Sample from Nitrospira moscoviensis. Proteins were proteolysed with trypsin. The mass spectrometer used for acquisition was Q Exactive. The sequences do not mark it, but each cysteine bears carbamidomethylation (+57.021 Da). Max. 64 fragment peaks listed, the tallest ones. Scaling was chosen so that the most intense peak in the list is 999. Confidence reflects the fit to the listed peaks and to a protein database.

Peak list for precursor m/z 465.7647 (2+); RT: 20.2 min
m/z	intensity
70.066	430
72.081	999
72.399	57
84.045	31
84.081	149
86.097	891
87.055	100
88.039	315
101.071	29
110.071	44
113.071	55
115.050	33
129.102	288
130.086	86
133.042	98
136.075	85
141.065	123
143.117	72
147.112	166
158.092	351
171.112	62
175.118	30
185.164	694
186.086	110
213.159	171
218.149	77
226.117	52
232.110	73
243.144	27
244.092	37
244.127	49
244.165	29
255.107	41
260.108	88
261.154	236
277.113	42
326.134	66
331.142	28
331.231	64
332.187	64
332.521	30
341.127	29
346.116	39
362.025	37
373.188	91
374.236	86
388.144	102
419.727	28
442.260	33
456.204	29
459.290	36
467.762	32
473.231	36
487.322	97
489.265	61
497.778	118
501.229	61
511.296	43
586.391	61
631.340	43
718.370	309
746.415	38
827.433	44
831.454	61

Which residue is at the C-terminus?
Lysine, symbol K.

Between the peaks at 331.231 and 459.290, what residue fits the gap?
Observed 128.059, residue mass 128.059, matched to glutamine (Q).

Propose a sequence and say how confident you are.
VLSGDQLAK
How sure: 0.99

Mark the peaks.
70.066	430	?
72.081	999	imm(V)
72.399	57	?
84.045	31	imm(Q-NH3)
84.081	149	imm(K-NH3)
86.097	891	imm(L/I)
87.055	100	?
88.039	315	imm(D)
101.071	29	imm(Q)
110.071	44	?
113.071	55	?
115.050	33	?
129.102	288	y1-H2O
130.086	86	y1-NH3
133.042	98	?
136.075	85	?
141.065	123	?
143.117	72	?
147.112	166	y1
158.092	351	?
171.112	62	?
175.118	30	?
185.164	694	a2
186.086	110	?
213.159	171	b2
218.149	77	y2
226.117	52	?
232.110	73	?
243.144	27	?
244.092	37	DQ internal
244.127	49	?
244.165	29	?
255.107	41	?
260.108	88	?
261.154	236	?
277.113	42	?
326.134	66	?
331.142	28	?
331.231	64	y3
332.187	64	?
332.521	30	?
341.127	29	?
346.116	39	?
362.025	37	?
373.188	91	?
374.236	86	?
388.144	102	SGDQ internal
419.727	28	?
442.260	33	y4-NH3
456.204	29	?
459.290	36	y4
467.762	32	?
473.231	36	?
487.322	97	?
489.265	61	?
497.778	118	?
501.229	61	?
511.296	43	?
586.391	61	?
631.340	43	y6
718.370	309	y7
746.415	38	?
827.433	44	?
831.454	61	y8
Apparently also in the isolation window: NACVLINK [z=2] - b2 186.09, y2 261.15, b3 346.12, y3 374.24, y4 487.32, y5 586.39, y6 746.42